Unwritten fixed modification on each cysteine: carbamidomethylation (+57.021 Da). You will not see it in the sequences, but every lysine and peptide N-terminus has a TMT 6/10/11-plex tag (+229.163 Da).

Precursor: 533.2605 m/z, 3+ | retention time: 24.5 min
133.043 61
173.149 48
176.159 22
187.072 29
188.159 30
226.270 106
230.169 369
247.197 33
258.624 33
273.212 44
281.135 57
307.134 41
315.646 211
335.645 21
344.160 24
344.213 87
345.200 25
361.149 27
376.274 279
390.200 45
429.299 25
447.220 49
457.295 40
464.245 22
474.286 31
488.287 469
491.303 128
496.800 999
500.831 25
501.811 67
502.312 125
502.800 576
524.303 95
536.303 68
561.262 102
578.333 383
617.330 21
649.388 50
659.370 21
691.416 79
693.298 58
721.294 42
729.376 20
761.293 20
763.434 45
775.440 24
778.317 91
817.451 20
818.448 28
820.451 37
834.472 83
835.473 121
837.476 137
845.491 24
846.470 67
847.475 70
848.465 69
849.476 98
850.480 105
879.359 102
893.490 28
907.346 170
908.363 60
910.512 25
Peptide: CGNCGEISDK [0.99]
Theoretical neutral mass: 1596.7642 Da | Precursor mass error: -2.8 ppm | Explained intensity: 31% | Cleavages seen: 9 of 9 | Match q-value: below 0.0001 | Precursor neutral mass: 1596.760 Da
Fragment assignments: [(376.27, "y1"), (491.30, "y2"), (578.33, "y3"), (691.42, "y4"), (820.45, "y5"), (390.20, "b1"), (447.22, "b2"), (561.26, "b3"), (721.29, "b4"), (778.32, "b5"), (907.35, "b6"), (761.29, "b5-NH3"), (693.30, "a4"), (879.36, "a6"), (133.04, "imm(C(cam))"), (230.17, "intact tag")]

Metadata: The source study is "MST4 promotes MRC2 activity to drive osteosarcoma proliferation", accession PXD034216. In terms of species, the sample is from Homo sapiens. Conditions of this sample: strain: SaOS-2; material: osteosarcoma cells; tmt mix: MST4 overexpression and empty vector control, three replicates each. Enzyme used for proteolysis: trypsin. Instrument used: Orbitrap Fusion. Fragmentation used: HCD.